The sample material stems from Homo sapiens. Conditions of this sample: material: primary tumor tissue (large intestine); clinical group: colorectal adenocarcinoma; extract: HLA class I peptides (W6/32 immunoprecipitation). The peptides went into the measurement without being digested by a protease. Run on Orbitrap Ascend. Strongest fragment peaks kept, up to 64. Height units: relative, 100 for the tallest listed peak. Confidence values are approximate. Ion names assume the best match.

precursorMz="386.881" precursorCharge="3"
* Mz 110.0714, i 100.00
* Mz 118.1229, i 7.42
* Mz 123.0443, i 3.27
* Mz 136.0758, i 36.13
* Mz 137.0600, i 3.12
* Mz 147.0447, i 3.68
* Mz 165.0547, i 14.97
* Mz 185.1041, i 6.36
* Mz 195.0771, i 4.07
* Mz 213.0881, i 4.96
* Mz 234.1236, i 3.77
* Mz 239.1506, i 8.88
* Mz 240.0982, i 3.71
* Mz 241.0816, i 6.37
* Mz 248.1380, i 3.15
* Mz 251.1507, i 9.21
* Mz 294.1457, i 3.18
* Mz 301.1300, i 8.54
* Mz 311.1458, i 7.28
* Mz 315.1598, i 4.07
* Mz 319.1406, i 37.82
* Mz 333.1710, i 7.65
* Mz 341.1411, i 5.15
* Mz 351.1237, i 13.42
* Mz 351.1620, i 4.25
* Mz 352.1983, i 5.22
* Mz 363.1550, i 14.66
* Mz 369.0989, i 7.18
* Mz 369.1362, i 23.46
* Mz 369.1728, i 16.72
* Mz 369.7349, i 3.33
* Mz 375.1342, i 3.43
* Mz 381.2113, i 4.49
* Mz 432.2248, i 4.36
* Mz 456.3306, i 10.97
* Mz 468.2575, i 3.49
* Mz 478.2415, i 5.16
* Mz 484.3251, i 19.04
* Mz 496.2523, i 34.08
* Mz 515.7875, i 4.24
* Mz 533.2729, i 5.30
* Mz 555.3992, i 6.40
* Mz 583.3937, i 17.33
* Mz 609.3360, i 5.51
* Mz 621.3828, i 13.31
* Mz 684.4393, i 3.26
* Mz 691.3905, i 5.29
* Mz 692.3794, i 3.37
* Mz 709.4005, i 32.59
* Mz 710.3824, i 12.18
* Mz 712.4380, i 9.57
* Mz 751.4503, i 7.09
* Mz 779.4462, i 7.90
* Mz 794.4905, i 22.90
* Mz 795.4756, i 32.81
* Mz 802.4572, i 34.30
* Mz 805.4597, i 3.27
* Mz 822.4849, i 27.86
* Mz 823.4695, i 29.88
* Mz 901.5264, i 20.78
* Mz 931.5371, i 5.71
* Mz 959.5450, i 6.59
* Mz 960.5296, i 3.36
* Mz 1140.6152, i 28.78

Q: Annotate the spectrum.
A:
y2 +HY: 319.14
y3 +I: 432.22
y4 +T: 533.27
y6 +RL: 802.46
y7 +V: 901.53
y8^2+ +E: 515.79
y2-18: 301.13
b2-18: 240.10
b2-17: 241.08
b4-17: 496.25
b4-18^2+: 248.14
b5-17: 609.34
b6-18: 709.40
b6-17: 710.38
b7-18: 822.48
b7-17: 823.47
b8-18: 959.55
b8-17: 960.53
int(IH): 251.15
int(TIH): 352.20
int(RLTI): 484.33
Imm-H: 110.07
Imm-Y: 136.08

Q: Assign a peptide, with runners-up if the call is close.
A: QEVRLTIHY
Posterior probability: 99%

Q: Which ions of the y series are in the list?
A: y2, y3, y4, y6, y7 and y8.

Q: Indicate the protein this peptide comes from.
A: Beta-2-syntrophin (SNTB2, Q13425), residues 455 to 463.

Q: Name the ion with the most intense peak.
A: The identity of the m/z 110.0714 peak is Imm-H: the immonium ion of histidine.